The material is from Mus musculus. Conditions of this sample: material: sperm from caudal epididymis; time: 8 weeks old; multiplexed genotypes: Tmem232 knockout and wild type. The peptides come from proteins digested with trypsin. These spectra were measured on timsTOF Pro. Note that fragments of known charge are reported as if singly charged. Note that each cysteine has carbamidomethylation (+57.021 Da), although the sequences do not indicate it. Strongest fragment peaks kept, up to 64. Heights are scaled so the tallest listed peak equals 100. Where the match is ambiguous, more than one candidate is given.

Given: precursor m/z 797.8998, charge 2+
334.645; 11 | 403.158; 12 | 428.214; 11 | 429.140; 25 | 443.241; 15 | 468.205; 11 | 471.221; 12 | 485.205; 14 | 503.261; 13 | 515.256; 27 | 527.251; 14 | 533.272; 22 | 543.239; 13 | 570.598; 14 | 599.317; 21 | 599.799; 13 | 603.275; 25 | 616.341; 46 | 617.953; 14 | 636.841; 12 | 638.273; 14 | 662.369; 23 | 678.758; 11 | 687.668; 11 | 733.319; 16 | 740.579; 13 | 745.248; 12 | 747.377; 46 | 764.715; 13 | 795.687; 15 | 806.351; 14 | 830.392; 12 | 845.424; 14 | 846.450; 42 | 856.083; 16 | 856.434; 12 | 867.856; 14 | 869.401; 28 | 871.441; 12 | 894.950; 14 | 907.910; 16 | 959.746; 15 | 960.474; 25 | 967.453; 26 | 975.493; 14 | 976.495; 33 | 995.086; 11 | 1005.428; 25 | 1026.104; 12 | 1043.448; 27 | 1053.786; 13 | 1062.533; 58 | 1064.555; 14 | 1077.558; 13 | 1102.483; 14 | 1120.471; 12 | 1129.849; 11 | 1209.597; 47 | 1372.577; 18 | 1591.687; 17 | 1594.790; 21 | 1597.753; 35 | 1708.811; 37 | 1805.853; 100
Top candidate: LGSGAFSEVMLAQER - firm
Modifications: none
Elemental formula: C68H111N19O23S
Monoisotopic mass: 1593.7821 Da
Error: +1.9 ppm
Cleavages seen: 7 of 14
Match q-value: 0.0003
Protein: Calcium/calmodulin-dependent protein kinase type 1B (Pnck, Q9QYK9)
Residues the ladder does not order: L1-A5, A12-R15
Annotated peaks:
334.645; 11 <unknown> | 403.158; 12 <unknown> | 428.214; 11 <unknown> | 429.140; 25 <unknown> | 443.241; 15 <unknown> | 468.205; 11 <unknown> | 471.221; 12 <unknown> | 485.205; 14 <unknown> | 503.261; 13 <y4> | 515.256; 27 <b6-H2O> | 527.251; 14 <unknown> | 533.272; 22 <b6> | 543.239; 13 <unknown> | 570.598; 14 <unknown> | 599.317; 21 <y5-NH3> | 599.799; 13 <unknown> | 603.275; 25 <unknown> | 616.341; 46 <y5> | 617.953; 14 <unknown> | 636.841; 12 <unknown> | 638.273; 14 <unknown> | 662.369; 23 <unknown> | 678.758; 11 <unknown> | 687.668; 11 <unknown> | 733.319; 16 <unknown> | 740.579; 13 <unknown> | 745.248; 12 <unknown> | 747.377; 46 <y6> | 764.715; 13 <unknown> | 795.687; 15 <unknown> | 806.351; 14 <unknown> | 830.392; 12 <unknown> | 845.424; 14 <unknown> | 846.450; 42 <y7> | 856.083; 16 <unknown> | 856.434; 12 <unknown> | 867.856; 14 <unknown> | 869.401; 28 <unknown> | 871.441; 12 <unknown> | 894.950; 14 <unknown> | 907.910; 16 <unknown> | 959.746; 15 <unknown> | 960.474; 25 <unknown> | 967.453; 26 <unknown> | 975.493; 14 <y8> | 976.495; 33 <unknown> | 995.086; 11 <unknown> | 1005.428; 25 <unknown> | 1026.104; 12 <unknown> | 1043.448; 27 <unknown> | 1053.786; 13 <unknown> | 1062.533; 58 <y9> | 1064.555; 14 <unknown> | 1077.558; 13 <unknown> | 1102.483; 14 <unknown> | 1120.471; 12 <unknown> | 1129.849; 11 <unknown> | 1209.597; 47 <y10> | 1372.577; 18 <unknown> | 1591.687; 17 <unknown> | 1594.790; 21 <parent> | 1597.753; 35 <unknown> | 1708.811; 37 <unknown> | 1805.853; 100 <unknown>